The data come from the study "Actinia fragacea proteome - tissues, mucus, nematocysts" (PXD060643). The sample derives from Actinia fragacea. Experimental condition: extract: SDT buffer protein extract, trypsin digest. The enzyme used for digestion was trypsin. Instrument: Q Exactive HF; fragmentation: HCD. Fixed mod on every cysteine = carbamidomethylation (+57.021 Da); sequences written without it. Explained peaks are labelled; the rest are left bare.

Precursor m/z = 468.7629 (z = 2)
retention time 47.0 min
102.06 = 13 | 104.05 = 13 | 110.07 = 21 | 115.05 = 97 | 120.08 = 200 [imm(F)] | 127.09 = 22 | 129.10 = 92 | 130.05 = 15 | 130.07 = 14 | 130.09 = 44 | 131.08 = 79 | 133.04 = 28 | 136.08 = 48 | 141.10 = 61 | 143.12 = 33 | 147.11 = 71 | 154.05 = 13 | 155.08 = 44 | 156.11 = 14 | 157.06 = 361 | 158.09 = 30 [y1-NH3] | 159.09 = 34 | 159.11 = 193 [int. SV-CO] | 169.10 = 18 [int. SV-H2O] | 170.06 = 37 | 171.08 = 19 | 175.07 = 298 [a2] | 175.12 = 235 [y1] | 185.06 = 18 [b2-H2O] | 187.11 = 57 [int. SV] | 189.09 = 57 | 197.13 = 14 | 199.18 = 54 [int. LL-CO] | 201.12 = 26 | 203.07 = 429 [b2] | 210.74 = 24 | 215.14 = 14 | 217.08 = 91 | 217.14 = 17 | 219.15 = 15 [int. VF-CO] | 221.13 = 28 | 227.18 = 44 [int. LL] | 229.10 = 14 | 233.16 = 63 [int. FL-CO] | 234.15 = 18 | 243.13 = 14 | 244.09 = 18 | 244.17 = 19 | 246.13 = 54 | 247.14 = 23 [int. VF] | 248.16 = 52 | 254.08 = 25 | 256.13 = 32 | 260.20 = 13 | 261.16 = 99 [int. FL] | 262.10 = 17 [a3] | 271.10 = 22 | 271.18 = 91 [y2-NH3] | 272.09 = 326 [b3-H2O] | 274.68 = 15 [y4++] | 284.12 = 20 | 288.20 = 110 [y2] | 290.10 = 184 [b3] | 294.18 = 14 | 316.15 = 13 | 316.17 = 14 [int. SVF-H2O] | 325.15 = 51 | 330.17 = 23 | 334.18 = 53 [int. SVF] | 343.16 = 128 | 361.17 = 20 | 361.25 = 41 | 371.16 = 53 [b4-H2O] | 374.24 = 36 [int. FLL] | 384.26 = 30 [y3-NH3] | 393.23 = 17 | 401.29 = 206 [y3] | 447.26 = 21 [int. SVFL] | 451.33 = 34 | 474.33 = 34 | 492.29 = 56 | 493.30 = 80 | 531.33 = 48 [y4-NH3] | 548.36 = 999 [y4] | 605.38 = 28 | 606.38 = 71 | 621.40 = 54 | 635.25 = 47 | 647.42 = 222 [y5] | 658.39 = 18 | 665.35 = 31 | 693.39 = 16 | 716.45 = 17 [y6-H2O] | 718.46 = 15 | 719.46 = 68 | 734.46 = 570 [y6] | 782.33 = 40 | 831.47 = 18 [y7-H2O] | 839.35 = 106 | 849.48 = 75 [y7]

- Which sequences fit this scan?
  SDSVFLLR (confidence 99%)